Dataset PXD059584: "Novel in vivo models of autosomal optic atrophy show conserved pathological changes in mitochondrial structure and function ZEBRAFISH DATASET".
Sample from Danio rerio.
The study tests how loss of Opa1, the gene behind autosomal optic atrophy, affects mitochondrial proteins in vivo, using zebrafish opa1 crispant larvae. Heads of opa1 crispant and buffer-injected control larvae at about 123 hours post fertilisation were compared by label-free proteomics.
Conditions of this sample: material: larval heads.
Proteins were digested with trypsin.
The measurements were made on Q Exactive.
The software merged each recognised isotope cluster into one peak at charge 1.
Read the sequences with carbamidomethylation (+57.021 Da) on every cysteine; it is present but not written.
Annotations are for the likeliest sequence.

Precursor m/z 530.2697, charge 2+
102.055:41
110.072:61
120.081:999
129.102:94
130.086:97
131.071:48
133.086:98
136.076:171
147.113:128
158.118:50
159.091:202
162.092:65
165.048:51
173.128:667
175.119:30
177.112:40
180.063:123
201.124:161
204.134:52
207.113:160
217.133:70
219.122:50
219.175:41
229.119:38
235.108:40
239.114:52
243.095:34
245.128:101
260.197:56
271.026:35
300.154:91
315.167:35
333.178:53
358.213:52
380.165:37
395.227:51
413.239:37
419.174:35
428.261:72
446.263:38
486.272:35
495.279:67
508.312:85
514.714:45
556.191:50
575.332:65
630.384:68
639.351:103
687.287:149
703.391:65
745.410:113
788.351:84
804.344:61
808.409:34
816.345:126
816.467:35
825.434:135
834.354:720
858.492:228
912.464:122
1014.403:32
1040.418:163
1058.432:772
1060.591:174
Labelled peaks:
120.081 imm. F
129.102 y1-18
130.086 y1-17
147.113 y1
159.091 imm. W
207.113 a2
235.108 b2
260.197 y2
380.165 internal MTF
419.174 internal WMT
508.312 y4
639.351 y5
808.409 y6-17
825.434 y6
912.464 y7
Putative peptide: FSWMTFIK - 99%
Formula: C53H74N10O11S; Source protein: THO complex subunit 1 (thoc1, Q7SYB2); Protein's organism: Danio rerio; Precursor neutral mass: 1058.525 Da